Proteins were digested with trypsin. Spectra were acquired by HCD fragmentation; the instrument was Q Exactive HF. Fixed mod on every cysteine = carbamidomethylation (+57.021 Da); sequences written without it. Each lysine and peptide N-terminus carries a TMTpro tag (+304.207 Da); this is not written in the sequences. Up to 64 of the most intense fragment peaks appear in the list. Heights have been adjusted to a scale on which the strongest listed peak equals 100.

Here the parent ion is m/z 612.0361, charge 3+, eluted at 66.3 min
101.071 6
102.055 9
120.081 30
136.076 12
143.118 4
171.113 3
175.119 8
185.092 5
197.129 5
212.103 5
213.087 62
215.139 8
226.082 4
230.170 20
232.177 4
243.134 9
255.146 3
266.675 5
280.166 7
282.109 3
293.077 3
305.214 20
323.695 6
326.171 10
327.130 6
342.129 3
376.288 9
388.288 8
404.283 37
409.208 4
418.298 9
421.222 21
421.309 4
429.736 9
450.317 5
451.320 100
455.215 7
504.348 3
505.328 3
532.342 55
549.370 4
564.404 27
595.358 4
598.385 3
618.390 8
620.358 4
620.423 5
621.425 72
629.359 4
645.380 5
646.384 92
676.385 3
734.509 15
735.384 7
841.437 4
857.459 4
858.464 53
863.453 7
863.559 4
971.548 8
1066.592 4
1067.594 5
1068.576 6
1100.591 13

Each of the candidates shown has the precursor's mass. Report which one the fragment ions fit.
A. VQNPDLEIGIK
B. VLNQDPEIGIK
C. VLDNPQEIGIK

Best fit: A

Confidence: 0.99
Assignments:
Q immonium	101.071
E immonium	102.055
int(IG-28)	143.118
int(IG)	171.113
int(PD-28)	185.092
int(NP)	212.103
int(PD)	213.087
int(LE-28)	215.139
int(LE)	243.134
tag ion	305.214
int(PDL)	326.171
int(NPD)	327.130
a1	376.288
b1	404.283
y1	451.320
int(PDLE)	455.215
a2	504.348
b2	532.342
y2	564.404
a3	618.390
y3	621.425
b3-17	629.359
b3	646.384
y4	734.509
b5-17	841.437
b5	858.464
y5	863.559
b6	971.548
b7	1100.591